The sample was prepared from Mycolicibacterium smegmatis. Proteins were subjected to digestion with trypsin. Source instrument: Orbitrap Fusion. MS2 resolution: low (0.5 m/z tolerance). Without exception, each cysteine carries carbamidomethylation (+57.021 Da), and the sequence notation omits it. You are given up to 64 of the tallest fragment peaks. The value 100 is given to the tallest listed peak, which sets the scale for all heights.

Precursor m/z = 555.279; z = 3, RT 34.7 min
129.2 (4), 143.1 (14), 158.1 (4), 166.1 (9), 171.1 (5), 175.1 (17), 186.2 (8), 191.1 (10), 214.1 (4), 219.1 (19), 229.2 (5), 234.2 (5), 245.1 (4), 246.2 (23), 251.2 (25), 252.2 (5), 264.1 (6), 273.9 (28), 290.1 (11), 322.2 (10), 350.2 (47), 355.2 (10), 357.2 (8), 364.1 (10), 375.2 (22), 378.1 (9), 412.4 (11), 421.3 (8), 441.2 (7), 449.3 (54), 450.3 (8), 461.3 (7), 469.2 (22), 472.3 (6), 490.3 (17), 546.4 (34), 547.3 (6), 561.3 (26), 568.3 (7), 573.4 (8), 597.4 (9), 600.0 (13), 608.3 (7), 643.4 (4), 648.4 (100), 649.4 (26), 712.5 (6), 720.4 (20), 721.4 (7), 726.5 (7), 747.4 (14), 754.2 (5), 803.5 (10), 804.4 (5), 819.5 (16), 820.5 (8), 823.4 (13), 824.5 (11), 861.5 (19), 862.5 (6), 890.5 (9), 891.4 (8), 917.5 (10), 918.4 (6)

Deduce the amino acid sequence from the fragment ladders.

The precursor ion (m/z 555.279, charge 3+) has a neutral mass of 1662.815 Da.

y ions in order from the C-terminus, measured from water plus a proton (19.018):
y1 175.1: +156.1 = R
y2 246.2: +71.1 = A
y3 375.2: +129.0 = E
y4 490.3: +115.1 = D
y5 561.3: +71.0 = A
y6 648.4: +87.1 = S
y7 747.4: +99.0 = V
y8 861.5: +114.1 = N
Mass difference, last y ion to MH+: 802.3 = residues left unassigned

Here is the b series, read from the N-terminus and starting from a proton (1.007):
b2 251.2: +250.2 = a mass that would fit H + L/I, or S + Y
b3 350.2: +99.0 = V
b4 449.3: +99.1 = V
b5 546.4: +97.1 = P
b6 643.4: +97.0 = P
b7 803.5: +160.1 = C(+57.02)
b8 917.5: +114.0 = N

These steps get as far as {250.2}VVPPCNVSADEAR, leaving the gaps open.

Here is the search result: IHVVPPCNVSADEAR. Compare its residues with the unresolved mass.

Gap 250.2 -> IH (250.143)
Its calculated mass is 1662.815 Da, and the precursor gives 1662.815.

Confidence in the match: firm
Peaks accounted for: y1-NH3+ at 158.1; y1+ at 175.1; y2-NH3+ at 229.2; y2+ at 246.2; b2+ at 251.2; b5++ at 273.9; b6++ or a3+ at 322.2; b3+ at 350.2; y3-H2O+ at 357.2; y3+ at 375.2; a4+ at 421.3; b4+ at 449.3; b4+ M+1 at 450.3; y4-H2O+ at 472.3; y4+ at 490.3; b5+ at 546.4; b5+ M+1 at 547.3; y5+ at 561.3; y11++ at 608.3; b6+ at 643.4; y6+ at 648.4; y6+ M+1 at 649.4; y7+ at 747.4; b7+ at 803.5; b7+ M+1 at 804.4; y8+ at 861.5; y8+ M+1 at 862.5; b8+ at 917.5; b8+ M+1 at 918.4